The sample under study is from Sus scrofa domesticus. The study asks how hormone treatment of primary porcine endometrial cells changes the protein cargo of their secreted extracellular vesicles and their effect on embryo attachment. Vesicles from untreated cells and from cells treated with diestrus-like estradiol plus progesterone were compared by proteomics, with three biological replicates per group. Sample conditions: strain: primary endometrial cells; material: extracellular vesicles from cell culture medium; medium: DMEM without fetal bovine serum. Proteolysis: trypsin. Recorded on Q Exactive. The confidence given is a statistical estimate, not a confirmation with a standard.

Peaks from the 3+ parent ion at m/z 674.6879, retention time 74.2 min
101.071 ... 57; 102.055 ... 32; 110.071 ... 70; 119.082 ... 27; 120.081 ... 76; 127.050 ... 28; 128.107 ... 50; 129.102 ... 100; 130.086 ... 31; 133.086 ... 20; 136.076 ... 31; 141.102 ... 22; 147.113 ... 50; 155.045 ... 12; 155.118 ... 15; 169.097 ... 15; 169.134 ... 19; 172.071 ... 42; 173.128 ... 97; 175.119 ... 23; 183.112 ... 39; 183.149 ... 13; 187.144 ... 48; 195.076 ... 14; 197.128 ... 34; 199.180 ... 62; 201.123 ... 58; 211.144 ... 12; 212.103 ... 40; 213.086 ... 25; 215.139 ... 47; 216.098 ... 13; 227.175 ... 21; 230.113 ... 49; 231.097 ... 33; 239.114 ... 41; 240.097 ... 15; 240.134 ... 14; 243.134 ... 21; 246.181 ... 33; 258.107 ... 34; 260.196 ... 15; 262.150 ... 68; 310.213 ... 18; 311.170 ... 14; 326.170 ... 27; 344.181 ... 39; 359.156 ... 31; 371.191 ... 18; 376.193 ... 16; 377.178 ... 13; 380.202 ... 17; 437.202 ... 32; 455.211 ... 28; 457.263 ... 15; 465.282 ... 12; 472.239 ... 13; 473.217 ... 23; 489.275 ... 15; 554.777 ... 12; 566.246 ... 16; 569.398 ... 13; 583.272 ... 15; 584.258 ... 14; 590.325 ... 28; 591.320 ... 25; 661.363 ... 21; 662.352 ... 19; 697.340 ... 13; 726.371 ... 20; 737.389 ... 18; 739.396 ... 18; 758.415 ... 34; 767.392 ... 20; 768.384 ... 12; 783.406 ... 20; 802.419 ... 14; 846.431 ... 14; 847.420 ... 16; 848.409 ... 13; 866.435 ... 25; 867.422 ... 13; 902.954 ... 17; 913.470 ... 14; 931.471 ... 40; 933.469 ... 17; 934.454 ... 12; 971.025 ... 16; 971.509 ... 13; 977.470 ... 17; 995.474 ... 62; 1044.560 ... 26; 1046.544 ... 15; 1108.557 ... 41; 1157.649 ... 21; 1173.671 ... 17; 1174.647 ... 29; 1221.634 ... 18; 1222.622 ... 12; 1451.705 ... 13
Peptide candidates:
  VTQELTELIEESM[Oxidation]KEVK	90%
Modified residues: oxidation on M13
Elemental formula: C86H148N20O33S
Calculated mass: 2021.0238 Da
Precursor error: +8.9 ppm
Explained intensity: 37%
Bond coverage: 10 of 16
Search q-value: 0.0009
Precursor neutral mass: 2021.042 Da
Residues the ladder does not order: V1-T2, E4-L5, T6-E7, S12-E15
Ion assignments: 147.11 is y1, 246.18 is y2, 737.39 is y6, 866.44 is y7, 995.47 is y8, 1108.56 is y9, 554.78 is y9++, 1221.63 is y10, 1451.71 is y12, 726.37 is y12++, 847.42 is y14++, 201.12 is b2, 129.10 is y1-H2O, 130.09 is y1-NH3, 848.41 is y7-H2O, 931.47 is y8-CH4SO, 977.47 is y8-H2O, 1044.56 is y9-CH4SO, 1157.65 is y10-CH4SO, 902.95 is y15-NH3++, 183.11 is b2-H2O, 311.17 is b3-H2O, 173.13 is a2, 326.17 is internal-ELT-H2O, 344.18 is internal-ELT, 359.16 is internal-TQE, 371.19 is internal-QEL, 457.26 is internal-LTEL, 472.24 is internal-TQEL, 101.07 is Imm-Q, 102.06 is Imm-E